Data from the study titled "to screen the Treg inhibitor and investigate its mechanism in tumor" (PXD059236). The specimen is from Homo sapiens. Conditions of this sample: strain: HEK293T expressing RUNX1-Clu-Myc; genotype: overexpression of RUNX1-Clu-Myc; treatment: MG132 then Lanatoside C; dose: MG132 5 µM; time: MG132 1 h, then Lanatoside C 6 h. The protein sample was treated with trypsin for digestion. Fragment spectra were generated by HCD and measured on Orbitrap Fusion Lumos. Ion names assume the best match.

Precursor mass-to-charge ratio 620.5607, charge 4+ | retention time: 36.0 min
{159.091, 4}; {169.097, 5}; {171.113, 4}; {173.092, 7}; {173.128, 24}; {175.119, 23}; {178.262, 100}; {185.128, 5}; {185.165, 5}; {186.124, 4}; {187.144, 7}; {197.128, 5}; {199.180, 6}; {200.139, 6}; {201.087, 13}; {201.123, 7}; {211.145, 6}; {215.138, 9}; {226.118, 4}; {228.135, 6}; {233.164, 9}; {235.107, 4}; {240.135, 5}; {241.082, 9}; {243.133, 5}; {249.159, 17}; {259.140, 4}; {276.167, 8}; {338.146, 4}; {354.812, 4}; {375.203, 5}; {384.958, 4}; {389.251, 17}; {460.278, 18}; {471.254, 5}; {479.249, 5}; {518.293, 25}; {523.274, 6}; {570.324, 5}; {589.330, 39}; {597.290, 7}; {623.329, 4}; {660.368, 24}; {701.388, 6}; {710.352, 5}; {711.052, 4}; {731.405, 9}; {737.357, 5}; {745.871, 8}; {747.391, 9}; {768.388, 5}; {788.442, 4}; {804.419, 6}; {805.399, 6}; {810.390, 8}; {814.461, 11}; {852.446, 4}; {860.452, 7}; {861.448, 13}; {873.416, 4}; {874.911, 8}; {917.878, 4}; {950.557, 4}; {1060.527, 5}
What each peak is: 175.119 = y1 | 276.167 = y2 | 389.251 = y3 | 518.293 = y4 | 589.330 = y5 | 660.368 = y6 | 731.405 = y7 | 860.452 = y8 | 1060.527 = y10 | 471.254 = b4 | 570.324 = b5 | 523.274 = b9^2+ | 710.352 = b12^2+ | 745.871 = b13^2+ | 810.390 = b14^2+ | 874.911 = b15^2+ | 259.140 = y2-NH3 | 186.124 = y3-H2O^2+ | 873.416 = y16-NH3^2+ | 226.118 = b2-NH3 | 737.357 = b13-NH3^2+ | 375.203 = VM(+15.99)K internal
Peptide: KNLDVM(+15.99)KEAM(+15.99)VQAEEAAAEITR, confident
Modified residues: oxidation on M6 and oxidation on M10; Chemical formula: C102H175N29O38S2; Mass error: +1.7 ppm; Matched intensity: 37%; Bonds covered: 13 of 21; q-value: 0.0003; Protein: Nucleolar protein 56 (NOP56, O00567); Organism: Homo sapiens; Measured neutral mass: 2478.214 Da; Residues the ladder does not order: K1-D4, M6-A9, M10-Q12